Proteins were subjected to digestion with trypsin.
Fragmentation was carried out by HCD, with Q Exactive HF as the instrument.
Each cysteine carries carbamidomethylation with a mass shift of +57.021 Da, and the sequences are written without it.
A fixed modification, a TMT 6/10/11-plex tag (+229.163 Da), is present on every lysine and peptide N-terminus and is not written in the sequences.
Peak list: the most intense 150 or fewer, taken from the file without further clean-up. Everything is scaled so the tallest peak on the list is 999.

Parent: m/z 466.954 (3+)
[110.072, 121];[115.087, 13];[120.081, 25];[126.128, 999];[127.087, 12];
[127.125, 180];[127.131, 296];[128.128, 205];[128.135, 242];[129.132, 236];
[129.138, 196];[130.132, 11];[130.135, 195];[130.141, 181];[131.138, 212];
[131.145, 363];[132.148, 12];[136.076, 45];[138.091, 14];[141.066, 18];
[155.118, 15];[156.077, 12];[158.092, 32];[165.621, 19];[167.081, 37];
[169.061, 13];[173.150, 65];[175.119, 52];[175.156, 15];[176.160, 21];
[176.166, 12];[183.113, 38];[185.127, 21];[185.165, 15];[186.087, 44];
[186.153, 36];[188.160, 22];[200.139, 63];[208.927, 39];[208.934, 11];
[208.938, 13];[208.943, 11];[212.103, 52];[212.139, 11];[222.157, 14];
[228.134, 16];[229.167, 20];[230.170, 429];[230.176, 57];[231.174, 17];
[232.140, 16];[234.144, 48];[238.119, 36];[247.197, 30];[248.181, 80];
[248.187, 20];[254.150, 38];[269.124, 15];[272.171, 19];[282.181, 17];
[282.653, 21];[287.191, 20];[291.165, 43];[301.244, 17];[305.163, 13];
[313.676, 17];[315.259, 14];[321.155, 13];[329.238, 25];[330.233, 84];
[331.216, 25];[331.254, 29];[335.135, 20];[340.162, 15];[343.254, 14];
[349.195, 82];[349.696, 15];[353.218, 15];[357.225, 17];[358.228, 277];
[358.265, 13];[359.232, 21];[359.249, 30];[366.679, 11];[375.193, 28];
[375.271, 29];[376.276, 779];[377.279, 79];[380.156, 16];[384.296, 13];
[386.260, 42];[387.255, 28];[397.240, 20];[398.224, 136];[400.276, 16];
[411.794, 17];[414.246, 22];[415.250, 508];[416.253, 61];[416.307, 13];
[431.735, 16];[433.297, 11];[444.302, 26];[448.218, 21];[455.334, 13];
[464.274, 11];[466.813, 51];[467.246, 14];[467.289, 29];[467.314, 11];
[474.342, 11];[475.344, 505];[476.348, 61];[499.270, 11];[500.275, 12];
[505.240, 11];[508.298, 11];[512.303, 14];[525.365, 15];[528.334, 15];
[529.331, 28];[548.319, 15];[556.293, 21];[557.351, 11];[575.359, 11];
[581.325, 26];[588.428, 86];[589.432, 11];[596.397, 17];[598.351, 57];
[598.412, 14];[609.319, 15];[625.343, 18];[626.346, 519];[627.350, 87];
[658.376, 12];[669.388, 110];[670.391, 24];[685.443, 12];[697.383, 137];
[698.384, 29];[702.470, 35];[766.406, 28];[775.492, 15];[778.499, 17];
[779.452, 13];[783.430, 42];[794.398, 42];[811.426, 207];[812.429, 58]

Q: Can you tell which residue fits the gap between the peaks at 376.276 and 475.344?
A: A residue mass of 99.068, that of valine (V), matches the observed gap of 99.068.

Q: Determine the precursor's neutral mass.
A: The m/z less the proton mass (1.00728), all multiplied by 3, is 1397.840 Da.

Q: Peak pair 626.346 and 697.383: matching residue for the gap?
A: The two peaks differ by 71.037; this matches alanine (A), residue mass 71.037.

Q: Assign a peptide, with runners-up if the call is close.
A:
1. QGPNANLVK, probability 99%

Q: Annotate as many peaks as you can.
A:
126.128  reporter ion
127.125  reporter ion
127.131  reporter ion
128.128  reporter ion
128.135  reporter ion
129.132  reporter ion
129.138  reporter ion
130.132  reporter ion
130.135  reporter ion
130.141  reporter ion
131.138  reporter ion
131.145  reporter ion
132.148  reporter ion isotope
158.092  internal-NA-CO
186.087  internal-NA
200.139  internal-NL-CO
212.103  internal-PN
228.134  internal-NL
230.170  cleaved tag
231.174  cleaved tag isotope
269.124  internal-GPN
330.233  a(1)
340.162  internal-GPNA
358.228  b(1)
358.265  y(1)-H2O
359.232  b(1) isotope
359.249  y(1)-NH3
376.276  y(1)
377.279  y(1) isotope
387.255  y(5)++
397.240  b(2)-H2O
398.224  b(2)-NH3
415.250  b(2)
416.253  b(2) isotope
475.344  y(2)
476.348  y(2) isotope
512.303  b(3)
588.428  y(3)
589.432  y(3) isotope
598.351  a(4)
609.319  b(4)-NH3
626.346  b(4)
627.350  b(4) isotope
669.388  a(5)
670.391  a(5) isotope
685.443  y(4)-NH3
697.383  b(5)
698.384  b(5) isotope
702.470  y(4)
783.430  a(6)
794.398  b(6)-NH3
811.426  b(6)
812.429  b(6) isotope

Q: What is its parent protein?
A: Cohesin subunit SA-2 (STAG2, Q8N3U4), residues 454 to 462.